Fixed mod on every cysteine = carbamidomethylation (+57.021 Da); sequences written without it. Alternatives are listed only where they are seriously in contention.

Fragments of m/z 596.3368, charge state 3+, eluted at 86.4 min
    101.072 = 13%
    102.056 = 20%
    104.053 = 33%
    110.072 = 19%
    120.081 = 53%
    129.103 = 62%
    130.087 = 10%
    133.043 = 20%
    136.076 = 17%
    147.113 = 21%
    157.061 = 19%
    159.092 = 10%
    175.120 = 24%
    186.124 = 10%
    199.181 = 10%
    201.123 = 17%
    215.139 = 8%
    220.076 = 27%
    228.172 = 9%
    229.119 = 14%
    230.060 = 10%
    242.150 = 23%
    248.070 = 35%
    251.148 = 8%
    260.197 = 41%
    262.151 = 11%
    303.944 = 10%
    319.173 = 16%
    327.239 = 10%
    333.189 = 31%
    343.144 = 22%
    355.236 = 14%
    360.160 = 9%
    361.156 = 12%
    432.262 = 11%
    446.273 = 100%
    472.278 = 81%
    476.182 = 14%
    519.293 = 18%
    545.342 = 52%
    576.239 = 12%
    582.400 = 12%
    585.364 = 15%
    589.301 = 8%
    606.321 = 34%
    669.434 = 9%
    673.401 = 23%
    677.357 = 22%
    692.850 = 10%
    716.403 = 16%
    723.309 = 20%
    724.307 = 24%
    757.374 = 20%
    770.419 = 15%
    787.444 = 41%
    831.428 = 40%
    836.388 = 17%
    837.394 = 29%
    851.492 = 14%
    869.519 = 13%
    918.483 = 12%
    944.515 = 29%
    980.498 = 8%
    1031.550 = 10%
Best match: VKLAAVDATMNQVLASR
Posterior probability: 0.99
Monoisotopic mass: 1785.9771 Da
Mass error: +6.4 ppm
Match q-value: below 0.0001
Neutral mass: 1785.989 Da
Fragment ions: 101.072 immonium Q, 104.053 immonium M, 175.120 y1, 228.172 b2, 262.151 y2, 333.189 y3, 446.273 y4, 545.342 y5, 582.400 b6, 673.401 y6, 770.419 y7-NH3, 787.444 y7, 869.519 b9, 918.483 y8
Probably co-isolated: AGLILFGNDDR/2 at m/z 595.81, with 242.150 b3, 355.236 b4, 576.239 y5, 723.309 y6, 836.388 y7

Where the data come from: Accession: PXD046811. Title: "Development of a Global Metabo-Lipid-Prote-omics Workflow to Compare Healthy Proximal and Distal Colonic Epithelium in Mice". The material is from Mus musculus. Conditions of this sample: genotype: wild type; health: healthy. Proteolytic enzyme: trypsin. The peptide ions were fragmented by HCD; the mass spectrometer was Q Exactive HF-X.